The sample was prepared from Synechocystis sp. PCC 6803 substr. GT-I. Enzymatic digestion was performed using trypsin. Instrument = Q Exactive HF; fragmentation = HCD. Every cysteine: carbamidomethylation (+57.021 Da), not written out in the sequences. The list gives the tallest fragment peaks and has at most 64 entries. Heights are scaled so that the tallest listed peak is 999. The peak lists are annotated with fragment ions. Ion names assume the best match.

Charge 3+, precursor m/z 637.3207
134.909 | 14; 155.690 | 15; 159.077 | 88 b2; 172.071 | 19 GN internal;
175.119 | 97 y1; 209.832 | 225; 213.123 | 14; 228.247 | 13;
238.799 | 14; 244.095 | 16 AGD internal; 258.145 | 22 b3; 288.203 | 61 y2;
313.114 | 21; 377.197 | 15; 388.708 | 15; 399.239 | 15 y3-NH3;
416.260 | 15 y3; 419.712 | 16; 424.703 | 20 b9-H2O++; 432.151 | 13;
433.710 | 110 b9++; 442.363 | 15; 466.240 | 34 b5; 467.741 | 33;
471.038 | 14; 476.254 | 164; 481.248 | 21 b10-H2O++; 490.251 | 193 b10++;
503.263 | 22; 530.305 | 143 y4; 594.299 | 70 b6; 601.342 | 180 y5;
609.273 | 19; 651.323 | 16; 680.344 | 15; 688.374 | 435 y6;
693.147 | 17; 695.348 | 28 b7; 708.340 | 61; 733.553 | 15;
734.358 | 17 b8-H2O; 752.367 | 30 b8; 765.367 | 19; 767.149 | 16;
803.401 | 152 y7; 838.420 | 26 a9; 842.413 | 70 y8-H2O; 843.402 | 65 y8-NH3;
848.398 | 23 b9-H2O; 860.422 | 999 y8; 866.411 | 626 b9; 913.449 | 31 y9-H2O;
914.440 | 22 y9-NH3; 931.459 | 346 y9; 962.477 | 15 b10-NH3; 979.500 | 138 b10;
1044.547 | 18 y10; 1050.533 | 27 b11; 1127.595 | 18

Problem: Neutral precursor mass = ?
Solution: It comes to 1908.940 Da, via (m/z − 1.00728) × 3.

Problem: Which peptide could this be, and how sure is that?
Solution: SAVAHQTGNLAGDSANQLR
ID confidence: firm, 99%